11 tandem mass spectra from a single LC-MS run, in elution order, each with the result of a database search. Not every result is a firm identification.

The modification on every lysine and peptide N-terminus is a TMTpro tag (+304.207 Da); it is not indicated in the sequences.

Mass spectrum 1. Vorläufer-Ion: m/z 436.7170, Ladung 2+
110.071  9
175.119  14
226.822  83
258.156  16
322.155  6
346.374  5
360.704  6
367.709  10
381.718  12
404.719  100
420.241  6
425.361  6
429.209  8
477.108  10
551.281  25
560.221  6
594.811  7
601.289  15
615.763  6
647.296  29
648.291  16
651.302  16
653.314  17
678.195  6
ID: unknown

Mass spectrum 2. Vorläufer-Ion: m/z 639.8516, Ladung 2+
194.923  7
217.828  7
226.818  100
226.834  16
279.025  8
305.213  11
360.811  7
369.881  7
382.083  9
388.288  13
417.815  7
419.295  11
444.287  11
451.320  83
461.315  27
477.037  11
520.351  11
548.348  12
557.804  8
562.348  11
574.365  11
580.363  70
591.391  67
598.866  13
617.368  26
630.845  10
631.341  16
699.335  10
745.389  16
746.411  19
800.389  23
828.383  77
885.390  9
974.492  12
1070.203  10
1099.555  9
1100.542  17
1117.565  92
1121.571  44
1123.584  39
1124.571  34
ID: no confident match

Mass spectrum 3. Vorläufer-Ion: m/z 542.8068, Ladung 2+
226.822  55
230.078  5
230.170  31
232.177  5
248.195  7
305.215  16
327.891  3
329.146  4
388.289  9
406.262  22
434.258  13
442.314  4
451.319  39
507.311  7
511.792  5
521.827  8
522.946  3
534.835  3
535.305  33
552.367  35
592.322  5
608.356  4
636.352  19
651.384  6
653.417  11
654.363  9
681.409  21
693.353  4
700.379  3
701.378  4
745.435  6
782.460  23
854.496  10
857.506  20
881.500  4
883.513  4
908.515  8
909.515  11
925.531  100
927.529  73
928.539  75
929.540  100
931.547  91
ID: not identified

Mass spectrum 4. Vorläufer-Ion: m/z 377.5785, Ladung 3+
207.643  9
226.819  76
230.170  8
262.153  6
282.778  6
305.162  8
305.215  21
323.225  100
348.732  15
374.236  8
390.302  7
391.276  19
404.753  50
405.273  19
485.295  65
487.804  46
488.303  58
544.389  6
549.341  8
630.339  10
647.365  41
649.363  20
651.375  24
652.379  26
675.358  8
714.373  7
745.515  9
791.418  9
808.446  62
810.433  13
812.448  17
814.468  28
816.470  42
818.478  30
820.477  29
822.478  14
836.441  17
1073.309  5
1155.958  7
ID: no reliable match

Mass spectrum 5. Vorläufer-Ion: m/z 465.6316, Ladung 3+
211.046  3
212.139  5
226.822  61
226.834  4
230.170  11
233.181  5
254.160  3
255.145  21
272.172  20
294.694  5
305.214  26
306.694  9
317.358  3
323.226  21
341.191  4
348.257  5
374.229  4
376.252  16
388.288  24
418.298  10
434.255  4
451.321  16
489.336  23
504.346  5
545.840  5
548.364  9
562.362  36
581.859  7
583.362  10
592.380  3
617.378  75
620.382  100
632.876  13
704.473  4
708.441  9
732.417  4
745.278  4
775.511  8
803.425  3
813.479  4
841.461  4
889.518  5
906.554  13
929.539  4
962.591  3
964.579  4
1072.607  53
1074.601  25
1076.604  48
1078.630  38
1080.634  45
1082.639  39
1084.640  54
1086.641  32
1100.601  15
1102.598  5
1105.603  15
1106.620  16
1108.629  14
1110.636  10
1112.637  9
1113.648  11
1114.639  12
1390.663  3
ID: ALMAKPR 80%
Peak annotations: y2 = 272.172 | y3 = 704.473 | y4 = 775.511 | y5 = 906.554 | b1 = 376.252 | b2 = 489.336 | b3 = 620.382 | b5^2 = 562.362 | y2-18 = 254.160 | y2-17 = 255.145 | y5-17 = 889.518 | a1 = 348.257 | a3 = 592.380 | tag ion = 305.214

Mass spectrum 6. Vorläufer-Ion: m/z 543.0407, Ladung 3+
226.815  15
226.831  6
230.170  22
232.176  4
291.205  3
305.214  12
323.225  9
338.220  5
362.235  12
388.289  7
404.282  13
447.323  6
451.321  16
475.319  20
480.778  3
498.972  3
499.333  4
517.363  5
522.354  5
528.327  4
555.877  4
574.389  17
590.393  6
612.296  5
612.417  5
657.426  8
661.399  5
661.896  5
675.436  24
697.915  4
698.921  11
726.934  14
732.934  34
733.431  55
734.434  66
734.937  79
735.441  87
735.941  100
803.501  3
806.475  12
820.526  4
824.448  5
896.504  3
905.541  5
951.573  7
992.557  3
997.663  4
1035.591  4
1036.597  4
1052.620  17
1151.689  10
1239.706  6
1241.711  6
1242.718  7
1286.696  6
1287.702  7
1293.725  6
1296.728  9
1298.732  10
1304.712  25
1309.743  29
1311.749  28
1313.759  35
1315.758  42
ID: VLIGGKK 55%
Peak annotations: y1 = 451.321 | y4 = 997.663 | y4^2 = 499.333 | y5^2 = 555.877 | y6^2 = 612.417 | b1 = 404.282 | b2 = 517.363 | tag ion = 305.214
Apparently also in the isolation window: GLVTMVNKR [z=3] - b2 = 475.319 | b3 = 574.389 | b4 = 675.436 | b5 = 806.475 | y4 = 820.526 | b6 = 905.541 | y5 = 951.573 | y6 = 1052.620 | y7 = 1151.689

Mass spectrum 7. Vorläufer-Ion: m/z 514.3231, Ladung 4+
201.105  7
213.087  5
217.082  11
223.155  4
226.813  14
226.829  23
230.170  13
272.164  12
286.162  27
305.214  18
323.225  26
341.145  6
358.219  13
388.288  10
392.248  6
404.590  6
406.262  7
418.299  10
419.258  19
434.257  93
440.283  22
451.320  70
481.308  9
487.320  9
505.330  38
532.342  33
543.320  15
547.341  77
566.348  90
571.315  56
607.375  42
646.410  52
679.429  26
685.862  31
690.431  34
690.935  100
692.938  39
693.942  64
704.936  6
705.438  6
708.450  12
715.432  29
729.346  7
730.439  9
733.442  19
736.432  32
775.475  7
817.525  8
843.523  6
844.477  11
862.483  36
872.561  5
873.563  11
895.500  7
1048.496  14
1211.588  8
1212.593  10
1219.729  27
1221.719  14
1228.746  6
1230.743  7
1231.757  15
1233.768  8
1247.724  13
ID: SLPQLHILSRPGK 30%; or SIPQLHILSRPGK 30%
Peak annotations under the best match: y1 = 451.320 | y6^2 = 481.308 | y8^3 = 404.590 | y11^2 = 775.475 | b1 = 392.248 | b2 = 505.330 | b4 = 730.439 | b5 = 843.523 | b7^2 = 547.341 | b2-18 = 487.320 | tag ion = 305.214

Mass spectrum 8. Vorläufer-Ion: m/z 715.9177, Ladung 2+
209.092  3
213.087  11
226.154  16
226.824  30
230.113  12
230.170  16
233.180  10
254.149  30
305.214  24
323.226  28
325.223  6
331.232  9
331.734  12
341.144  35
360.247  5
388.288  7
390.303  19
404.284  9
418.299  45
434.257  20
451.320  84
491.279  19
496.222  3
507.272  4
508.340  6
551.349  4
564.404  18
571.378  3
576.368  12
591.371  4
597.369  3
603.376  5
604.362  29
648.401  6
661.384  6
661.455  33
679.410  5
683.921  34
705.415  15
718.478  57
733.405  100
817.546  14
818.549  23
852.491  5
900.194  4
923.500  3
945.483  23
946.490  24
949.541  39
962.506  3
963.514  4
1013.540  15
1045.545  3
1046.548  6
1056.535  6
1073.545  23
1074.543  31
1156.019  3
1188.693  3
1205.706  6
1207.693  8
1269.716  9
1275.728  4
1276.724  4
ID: unknown
Several fragments fit a peptide of similar m/z: EGIEPDQPGVVGPIK [z=3] - y1 = 451.320 | b2 = 491.279 | y2 = 564.404 | b3 = 604.362 | y3 = 661.455 | y4 = 718.478 | b4 = 733.405 | y5 = 817.546 | b6 = 945.483 | b7 = 1073.545

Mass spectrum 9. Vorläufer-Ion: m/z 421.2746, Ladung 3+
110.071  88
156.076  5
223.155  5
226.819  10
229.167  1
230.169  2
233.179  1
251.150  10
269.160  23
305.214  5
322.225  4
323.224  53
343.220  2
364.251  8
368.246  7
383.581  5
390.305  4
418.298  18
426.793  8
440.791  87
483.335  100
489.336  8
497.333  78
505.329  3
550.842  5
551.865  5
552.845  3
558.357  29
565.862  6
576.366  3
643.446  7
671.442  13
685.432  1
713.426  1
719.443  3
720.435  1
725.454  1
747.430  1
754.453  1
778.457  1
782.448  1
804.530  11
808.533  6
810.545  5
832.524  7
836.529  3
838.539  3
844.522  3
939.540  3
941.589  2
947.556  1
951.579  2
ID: unassigned

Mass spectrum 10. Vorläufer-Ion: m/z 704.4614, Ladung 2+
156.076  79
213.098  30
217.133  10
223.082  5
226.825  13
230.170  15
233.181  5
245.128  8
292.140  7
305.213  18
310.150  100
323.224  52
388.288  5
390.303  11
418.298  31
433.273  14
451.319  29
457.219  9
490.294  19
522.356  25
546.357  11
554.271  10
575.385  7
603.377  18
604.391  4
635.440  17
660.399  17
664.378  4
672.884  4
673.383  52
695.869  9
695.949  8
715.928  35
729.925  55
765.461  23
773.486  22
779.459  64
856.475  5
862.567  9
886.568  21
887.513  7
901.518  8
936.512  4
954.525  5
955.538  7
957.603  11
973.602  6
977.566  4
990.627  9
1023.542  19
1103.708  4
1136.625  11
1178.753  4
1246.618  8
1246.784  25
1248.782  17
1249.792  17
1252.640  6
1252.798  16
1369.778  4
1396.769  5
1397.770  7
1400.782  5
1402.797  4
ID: IQNLLAK 85%
Modified residues: only the fixed ones
Theoretical neutral mass: 1406.9106 Da
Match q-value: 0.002
Peak annotations: y1 = 451.319 | y2 = 522.356 | y3 = 635.440 | y5 = 862.567 | y6 = 990.627 | b1 = 418.298 | b2 = 546.357 | b3 = 660.399 | b4 = 773.486 | b5 = 886.568 | b6 = 957.603 | y6-17 = 973.602 | a1 = 390.303 | prec-17^2 = 695.949 | tag ion = 305.213

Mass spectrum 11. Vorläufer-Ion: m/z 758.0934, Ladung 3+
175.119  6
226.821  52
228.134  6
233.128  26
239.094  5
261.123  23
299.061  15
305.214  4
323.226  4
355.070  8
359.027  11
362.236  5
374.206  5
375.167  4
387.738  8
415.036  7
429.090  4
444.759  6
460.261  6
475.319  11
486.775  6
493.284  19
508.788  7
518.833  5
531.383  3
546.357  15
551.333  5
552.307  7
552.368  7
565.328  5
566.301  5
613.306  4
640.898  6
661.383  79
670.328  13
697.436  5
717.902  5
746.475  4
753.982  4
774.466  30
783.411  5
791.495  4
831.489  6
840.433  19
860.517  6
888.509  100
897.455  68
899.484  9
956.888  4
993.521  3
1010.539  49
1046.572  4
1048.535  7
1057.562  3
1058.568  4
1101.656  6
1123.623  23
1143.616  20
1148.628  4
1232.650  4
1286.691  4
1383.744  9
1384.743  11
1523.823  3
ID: GLADLNPYILGGLGQFYR with an M+1 precursor 90%
Modified residues: only the fixed ones
Theoretical neutral mass: 2270.2384 Da
Peak annotations: y1 = 175.119 | y4 = 613.306 | y5 = 670.328 | y6 = 783.411 | y7 = 840.433 | y8 = 897.455 | y9 = 1010.539 | y10 = 1123.623 | y11 = 1286.691 | y12 = 1383.744 | b1 = 362.236 | b2 = 475.319 | b3 = 546.357 | b4 = 661.383 | b5 = 774.466 | b6 = 888.509 | b8 = 1148.628 | y9-17 = 993.521 | a5 = 746.475 | a6 = 860.517 | LN internal = 228.134 | PY-28 internal = 233.128 | PY internal = 261.123 | PYI internal = 374.206 | NPY internal = 375.167 | tag ion = 305.214 | y12 M+1 = 1384.743

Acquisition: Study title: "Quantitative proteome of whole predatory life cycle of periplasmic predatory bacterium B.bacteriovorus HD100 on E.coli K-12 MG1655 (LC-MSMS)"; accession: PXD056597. Organism of origin: Bdellovibrio bacteriovorus HD100. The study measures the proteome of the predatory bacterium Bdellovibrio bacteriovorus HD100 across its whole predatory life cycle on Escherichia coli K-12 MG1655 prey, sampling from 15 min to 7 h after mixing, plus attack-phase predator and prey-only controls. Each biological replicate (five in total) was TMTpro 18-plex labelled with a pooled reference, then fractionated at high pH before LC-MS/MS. Experimental condition: strain: HD100 and K-12 MG1655; material: cell pellet; genotype: wild type; medium: Ca/HEPES buffer. The protease here was trypsin. Instrument | Orbitrap Fusion Lumos.